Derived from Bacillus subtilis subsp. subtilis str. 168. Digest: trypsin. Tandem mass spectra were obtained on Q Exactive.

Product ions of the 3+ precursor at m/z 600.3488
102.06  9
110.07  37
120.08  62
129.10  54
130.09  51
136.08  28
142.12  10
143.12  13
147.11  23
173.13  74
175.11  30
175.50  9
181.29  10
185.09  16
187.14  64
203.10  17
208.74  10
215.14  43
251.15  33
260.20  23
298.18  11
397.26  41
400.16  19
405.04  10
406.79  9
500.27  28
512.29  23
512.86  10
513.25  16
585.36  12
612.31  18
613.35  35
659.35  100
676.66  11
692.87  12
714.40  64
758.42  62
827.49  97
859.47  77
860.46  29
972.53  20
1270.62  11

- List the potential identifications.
  LTIKEELLTVFDHLK
How sure: secure, 99%

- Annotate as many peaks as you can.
  y1+ (147.11) | y2+ (260.20) | y3+ (397.26) | y4+ (512.29) | y5+ (659.35) | y6+ (758.42) | y7+ (859.47) | b2+ (215.14) | b5+ (585.36) | b6+ (714.40) | b7+ (827.49) | y1-H2O+ (129.10) | y1-NH3+ (130.09) | a2+ (187.14) | int(HL) (251.15) | int(FDH) (400.16) | int(IKEE) (500.27) | int(FDHL) (513.25) | E immonium (102.06) | H immonium (110.07) | F immonium (120.08)

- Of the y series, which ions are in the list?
  y1, y2, y3, y4, y5, y6 and y7.